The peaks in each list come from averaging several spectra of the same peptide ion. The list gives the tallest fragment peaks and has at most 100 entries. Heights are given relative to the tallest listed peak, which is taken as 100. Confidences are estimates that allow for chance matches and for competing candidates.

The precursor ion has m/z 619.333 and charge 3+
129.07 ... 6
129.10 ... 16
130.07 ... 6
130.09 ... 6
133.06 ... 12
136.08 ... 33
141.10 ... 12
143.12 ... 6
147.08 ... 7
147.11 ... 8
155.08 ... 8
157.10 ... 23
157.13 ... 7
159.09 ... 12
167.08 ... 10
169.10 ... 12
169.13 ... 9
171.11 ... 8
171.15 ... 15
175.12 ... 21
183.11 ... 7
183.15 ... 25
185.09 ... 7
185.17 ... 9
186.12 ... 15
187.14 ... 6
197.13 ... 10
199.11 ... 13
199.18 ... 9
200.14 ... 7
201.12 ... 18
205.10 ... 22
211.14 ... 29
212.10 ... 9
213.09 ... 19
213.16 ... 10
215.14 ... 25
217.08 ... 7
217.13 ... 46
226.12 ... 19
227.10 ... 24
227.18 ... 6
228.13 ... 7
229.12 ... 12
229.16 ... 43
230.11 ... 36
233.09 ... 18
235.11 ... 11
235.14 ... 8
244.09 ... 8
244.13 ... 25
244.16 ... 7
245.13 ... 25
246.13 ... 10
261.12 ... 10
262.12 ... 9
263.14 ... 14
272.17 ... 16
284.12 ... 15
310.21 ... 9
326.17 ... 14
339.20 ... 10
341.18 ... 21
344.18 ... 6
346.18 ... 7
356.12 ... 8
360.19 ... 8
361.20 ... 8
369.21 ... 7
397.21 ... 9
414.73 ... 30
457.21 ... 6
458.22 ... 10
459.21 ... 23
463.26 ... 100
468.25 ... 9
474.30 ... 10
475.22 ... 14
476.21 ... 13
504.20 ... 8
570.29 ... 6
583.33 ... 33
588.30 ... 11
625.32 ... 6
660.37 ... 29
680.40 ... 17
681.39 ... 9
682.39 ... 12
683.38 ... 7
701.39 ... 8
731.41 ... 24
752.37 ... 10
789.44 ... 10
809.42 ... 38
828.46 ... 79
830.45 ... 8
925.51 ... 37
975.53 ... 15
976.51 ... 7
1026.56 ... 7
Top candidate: TMLELLETPPAGEVVTR (confidence 99%)
Modifications: none
Peak labels: 175.12 -> y1; 205.10 -> a2; 226.12 -> int(PAG); 233.09 -> b2; 326.17 -> int(LET-H2O); 344.18 -> int(LET); 346.18 -> b3; 414.73 -> y8^2; 457.21 -> b4-H2O; 463.26 -> y9^2; 474.30 -> y4; 475.22 -> b4; 570.29 -> b5-H2O; 588.30 -> b5; 660.37 -> y6; 682.39 -> y13-H2O^2; 683.38 -> b6-H2O; 701.39 -> b6; 731.41 -> y7; 828.46 -> y8; 830.45 -> b7; 925.51 -> y9; 1026.56 -> y10

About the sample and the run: Sample organism: Escherichia coli. Fragmentation = HCD.